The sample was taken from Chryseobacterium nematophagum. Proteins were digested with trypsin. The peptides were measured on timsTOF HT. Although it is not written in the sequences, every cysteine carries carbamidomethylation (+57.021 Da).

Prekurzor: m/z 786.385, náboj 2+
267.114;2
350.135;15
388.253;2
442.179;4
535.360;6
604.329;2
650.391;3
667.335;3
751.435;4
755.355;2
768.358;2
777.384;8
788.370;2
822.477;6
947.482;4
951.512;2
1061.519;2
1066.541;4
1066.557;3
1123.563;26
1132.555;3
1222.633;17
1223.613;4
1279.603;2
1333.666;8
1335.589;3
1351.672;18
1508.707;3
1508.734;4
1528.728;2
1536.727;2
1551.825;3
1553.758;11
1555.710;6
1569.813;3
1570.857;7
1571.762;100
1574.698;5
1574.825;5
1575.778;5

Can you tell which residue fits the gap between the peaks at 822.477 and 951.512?
The peaks are 129.035 apart, matching glutamate (E) with residue mass 129.043.

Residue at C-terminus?
K, lysine.

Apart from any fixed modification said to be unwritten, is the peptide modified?
No, nothing to report.

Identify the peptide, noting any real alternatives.
GYEVGDEATDFKLK
Assignment confidence: almost certain

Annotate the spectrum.
- precursor, 1571.76
- y_10, 1123.56
- y_12, 1351.67
- y_11, 1222.63
- b_3, 350.14
- y_12-H2O, 1333.67
- precursor-H2O++, 777.38
- y_7, 822.48
- y_4, 535.36
- y_9, 1066.54
- y_6, 751.44
- y_12-H2O++, 667.34
- y_5, 650.39
- y_8, 951.51
Apparently also in the isolation window: M(+15.99)FFANGNATTDAIGK, charge 2, m/z 787.37; its peaks: y_4 388.25, b_3 442.18, y_6 604.33, y_10 947.48, y_11 1061.52, y_12 1132.56